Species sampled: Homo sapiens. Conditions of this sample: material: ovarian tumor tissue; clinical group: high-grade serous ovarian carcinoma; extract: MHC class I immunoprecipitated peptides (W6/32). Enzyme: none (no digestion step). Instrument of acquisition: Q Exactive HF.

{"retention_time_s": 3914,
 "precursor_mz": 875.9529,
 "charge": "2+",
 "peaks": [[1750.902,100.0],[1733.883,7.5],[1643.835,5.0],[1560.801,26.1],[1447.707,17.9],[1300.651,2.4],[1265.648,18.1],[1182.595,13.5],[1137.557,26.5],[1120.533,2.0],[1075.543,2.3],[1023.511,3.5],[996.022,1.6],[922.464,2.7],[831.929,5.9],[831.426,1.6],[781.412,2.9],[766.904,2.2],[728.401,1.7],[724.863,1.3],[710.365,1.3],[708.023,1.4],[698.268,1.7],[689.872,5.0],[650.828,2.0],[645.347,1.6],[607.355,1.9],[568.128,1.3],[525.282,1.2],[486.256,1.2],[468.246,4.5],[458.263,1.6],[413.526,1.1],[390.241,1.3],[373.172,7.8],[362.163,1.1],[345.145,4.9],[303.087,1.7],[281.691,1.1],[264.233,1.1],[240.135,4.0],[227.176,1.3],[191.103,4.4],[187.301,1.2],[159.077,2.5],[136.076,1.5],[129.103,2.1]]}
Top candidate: ASVDLKNTGREEFLTA - 99%
Molecular formula: C75H123N21O27; Calculated mass: 1749.8897 Da; Precursor mass error: +0.9 ppm; Matched intensity: 80%; Bonds covered: 10 of 15; Protein: IgGFc-binding protein (FCGBP, Q9Y6R7); Protein positions: 24-39; Protein's organism: Homo sapiens; Observed mass: 1749.891 Da
Assigned peaks:
b2	159.077
y2	191.103
b3-H2O	240.135
b4	373.172
a5	458.263
b5-H2O	468.246
b5	486.256
b12²⁺	650.828
y12²⁺	689.872
b7	728.401
b15²⁺	831.426
y15-NH3²⁺	831.929
y8	922.464
y9	1023.511
y10-NH3	1120.533
y10	1137.557
y11	1265.648
b12	1300.651
b13	1447.707
b14	1560.801
b15-H2O	1643.835
precursor	1750.902